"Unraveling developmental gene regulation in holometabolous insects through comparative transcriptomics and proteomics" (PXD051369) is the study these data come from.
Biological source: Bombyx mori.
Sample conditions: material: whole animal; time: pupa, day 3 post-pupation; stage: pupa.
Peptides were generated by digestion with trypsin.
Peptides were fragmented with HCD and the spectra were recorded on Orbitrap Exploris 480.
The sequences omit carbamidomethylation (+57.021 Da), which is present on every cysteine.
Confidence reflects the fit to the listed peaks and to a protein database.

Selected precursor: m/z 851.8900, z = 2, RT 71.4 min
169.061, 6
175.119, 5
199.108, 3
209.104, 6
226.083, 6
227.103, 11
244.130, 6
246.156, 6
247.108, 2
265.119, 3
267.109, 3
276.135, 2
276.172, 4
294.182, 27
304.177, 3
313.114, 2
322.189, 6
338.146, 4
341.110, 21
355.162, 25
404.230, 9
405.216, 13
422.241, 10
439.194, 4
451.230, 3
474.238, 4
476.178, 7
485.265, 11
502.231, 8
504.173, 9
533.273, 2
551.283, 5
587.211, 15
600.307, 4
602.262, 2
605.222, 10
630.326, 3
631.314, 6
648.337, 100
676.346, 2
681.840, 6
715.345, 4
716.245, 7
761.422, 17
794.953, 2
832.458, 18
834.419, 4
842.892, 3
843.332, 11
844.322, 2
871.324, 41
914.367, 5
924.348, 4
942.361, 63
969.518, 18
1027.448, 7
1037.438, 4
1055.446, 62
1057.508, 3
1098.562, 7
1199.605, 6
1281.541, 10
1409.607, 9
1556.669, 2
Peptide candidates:
1. AN[-17.0265]GDYTEHAIPEQFK: 0.75
Precursor neutral mass: 1701.765 Da
Annotated peaks: y(5)+ 648.337; b(9)+ 942.361; b(10)+ 1055.446; b(8)+ 871.324; y(2)+ 294.182; internal PEQ 355.162; b(4)+ 341.110; y(8)+ 969.518; y(7)+ 832.458; y(6)+ 761.422; b(6)-H2O+ 587.211; y(3)-NH3+ 405.216; y(8)++ 485.265; internal PE 227.103; a(8)+ 843.332; b(12)+ 1281.541; y(3)+ 422.241; b(6)+ 605.222; y(3)-H2O+ 404.230; b(13)+ 1409.607; b(5)+ 504.173; internal PEQF 502.231; y(9)+ 1098.562; a(5)+ 476.178; a(10)+ 1027.448; y(5)-NH3+ 631.314; b(2)+ 169.061; internal HAI 322.189; internal HA 209.104; y(10)+ 1199.605; y(11)++ 681.840; b(3)+ 226.083; a(9)+ 914.367; y(4)+ 551.283; internal EHA 338.146; b(10)-H2O+ 1037.438; internal TEHA 439.194; b(9)-H2O+ 924.348; y(10)++ 600.307; y(2)-H2O+ 276.172; y(5)-H2O+ 630.326; precursor-H2O++ 842.892; internal PE-CO 199.108; internal EHAI 451.230; internal EH 267.109; internal YT 265.119; b(14)+ 1556.669; a(4)+ 313.114; internal YT-H2O 247.108; internal QF 276.135; y(4)-H2O+ 533.273